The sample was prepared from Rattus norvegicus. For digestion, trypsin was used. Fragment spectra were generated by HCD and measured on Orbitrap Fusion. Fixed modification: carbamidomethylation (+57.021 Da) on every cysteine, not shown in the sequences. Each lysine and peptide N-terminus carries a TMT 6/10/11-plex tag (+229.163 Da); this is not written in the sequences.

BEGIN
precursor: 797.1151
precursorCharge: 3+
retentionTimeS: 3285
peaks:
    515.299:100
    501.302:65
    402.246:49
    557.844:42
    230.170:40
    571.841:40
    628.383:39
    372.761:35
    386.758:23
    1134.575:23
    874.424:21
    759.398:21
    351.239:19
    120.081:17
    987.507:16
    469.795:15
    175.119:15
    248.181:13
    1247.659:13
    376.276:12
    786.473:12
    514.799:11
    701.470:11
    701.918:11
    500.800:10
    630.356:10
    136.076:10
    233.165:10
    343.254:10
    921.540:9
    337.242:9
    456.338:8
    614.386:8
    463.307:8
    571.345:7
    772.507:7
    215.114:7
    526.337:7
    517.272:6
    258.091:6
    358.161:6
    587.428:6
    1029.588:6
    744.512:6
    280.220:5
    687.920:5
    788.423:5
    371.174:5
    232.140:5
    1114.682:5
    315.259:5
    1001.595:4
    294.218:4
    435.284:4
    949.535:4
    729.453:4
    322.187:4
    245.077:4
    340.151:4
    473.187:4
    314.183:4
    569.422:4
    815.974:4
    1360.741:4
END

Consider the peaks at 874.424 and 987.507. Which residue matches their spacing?
Difference 113.083, in line with leucine or isoleucine (L/I) (residue mass 113.084).

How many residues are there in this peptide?
It contains 17 residues.

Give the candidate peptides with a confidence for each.
KNAPCILFIDEIDAVGR, probability 99%

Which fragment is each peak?
515.299 [b5 2+], 402.246 [y4], 230.170 [cleaved tag], 571.841 [b6 2+], 628.383 [b7 2+], 386.758 [b3 2+], 1134.575 [y10], 874.424 [y8], 759.398 [y7], 351.239 [b2 2+], 120.081 [immonium F], 987.507 [y9], 175.119 [y1], 1247.659 [y11], 701.470 [b2], 701.918 [b8 2+], 630.356 [y6], 772.507 [b3], 215.114 [y2-NH3], 517.272 [y5], 258.091 [int. PC], 358.161 [int. IDE], 587.428 [b1], 1029.588 [b5], 744.512 [a3], 371.174 [int. PCI], 232.140 [y2], 1001.595 [a5], 294.218 [b1 2+], 435.284 [b4 2+], 245.077 [int. DE], 340.151 [int. IDE-H2O], 473.187 [int. DEID], 314.183 [y3-NH3], 815.974 [b10 2+], 1360.741 [y12]

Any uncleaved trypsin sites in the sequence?
1 altogether: after K1.